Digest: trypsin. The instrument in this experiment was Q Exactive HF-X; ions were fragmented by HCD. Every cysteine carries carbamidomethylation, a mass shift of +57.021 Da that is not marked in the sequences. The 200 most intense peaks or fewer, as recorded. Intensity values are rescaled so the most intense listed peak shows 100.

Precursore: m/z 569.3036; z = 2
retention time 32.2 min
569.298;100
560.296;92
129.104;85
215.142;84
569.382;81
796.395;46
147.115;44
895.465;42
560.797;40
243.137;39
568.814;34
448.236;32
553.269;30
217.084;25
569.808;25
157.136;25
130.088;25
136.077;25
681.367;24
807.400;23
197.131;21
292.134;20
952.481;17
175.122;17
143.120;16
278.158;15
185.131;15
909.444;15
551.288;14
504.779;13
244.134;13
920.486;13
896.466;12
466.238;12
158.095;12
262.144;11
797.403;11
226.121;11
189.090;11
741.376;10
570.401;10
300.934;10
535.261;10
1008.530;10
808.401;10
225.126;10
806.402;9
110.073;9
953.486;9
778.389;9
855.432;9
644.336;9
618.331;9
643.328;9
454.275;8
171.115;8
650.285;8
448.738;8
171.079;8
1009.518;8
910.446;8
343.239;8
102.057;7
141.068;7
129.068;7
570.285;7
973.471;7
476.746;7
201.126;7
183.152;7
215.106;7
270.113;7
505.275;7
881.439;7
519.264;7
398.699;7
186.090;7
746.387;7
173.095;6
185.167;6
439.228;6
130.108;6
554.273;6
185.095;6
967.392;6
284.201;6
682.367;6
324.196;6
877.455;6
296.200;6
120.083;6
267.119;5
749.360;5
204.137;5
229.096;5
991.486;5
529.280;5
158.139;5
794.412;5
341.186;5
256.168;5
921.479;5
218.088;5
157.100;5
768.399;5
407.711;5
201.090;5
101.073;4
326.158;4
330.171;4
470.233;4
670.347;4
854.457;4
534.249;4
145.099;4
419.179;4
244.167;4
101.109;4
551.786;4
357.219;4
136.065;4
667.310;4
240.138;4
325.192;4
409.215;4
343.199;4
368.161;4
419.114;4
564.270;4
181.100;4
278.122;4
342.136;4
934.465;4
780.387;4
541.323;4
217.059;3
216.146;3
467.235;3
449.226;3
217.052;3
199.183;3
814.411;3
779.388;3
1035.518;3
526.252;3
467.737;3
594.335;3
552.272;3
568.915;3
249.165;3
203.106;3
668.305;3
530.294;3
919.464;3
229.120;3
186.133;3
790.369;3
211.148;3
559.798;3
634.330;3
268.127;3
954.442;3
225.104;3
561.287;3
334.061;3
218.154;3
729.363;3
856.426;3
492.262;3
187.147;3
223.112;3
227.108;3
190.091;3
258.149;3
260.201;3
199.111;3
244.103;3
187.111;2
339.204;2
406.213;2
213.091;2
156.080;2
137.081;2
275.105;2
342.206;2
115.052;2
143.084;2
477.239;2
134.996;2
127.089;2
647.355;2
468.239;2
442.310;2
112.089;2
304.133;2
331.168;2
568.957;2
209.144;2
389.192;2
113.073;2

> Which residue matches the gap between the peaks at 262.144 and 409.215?
The spacing of 147.071 matches phenylalanine (F), whose residue mass is 147.068.

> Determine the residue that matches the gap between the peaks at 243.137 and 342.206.
The match is valine (V): gap 99.069, residue mass 99.068.

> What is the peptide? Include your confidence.
ELVDKSGFDK - 99%

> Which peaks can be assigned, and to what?
147.12  y1
262.14  y2
409.22  y3
466.24  y4
553.27  y5
681.37  y6
341.19  y6 2+
796.40  y7
398.70  y7 2+
895.47  y8
448.24  y8 2+
504.78  y9 2+
243.14  b2
342.21  b3
991.49  b9
129.10  y1-H2O
130.09  y1-NH3
244.13  y2-H2O
535.26  y5-H2O
778.39  y7-H2O
877.46  y8-H2O
439.23  y8-H2O 2+
225.13  b2-H2O
324.20  b3-H2O
973.47  b9-H2O
102.06  a1
215.14  a2
560.30  parent-H2O 2+
569.30  parent 2+
187.11  internal VD-CO
215.11  internal VD
292.13  internal SGF
331.17  internal DKS
101.11  imm(K)
120.08  imm(F)
130.11  y1-H2O isotope
216.15  a2 isotope
448.74  y8 2+ isotope
554.27  y5 isotope
560.80  parent-H2O 2+ isotope
682.37  y6 isotope
779.39  y7-H2O isotope
797.40  y7 isotope
896.47  y8 isotope

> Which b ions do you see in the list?
b2, b3 and b9.

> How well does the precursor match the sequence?
The m/z calculates to 569.2930, so the error is +18.7 ppm.

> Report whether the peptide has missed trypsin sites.
Missed after K5; count 1.

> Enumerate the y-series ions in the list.
y1, y2, y3, y4, y5, y6, y7, y8 and y9.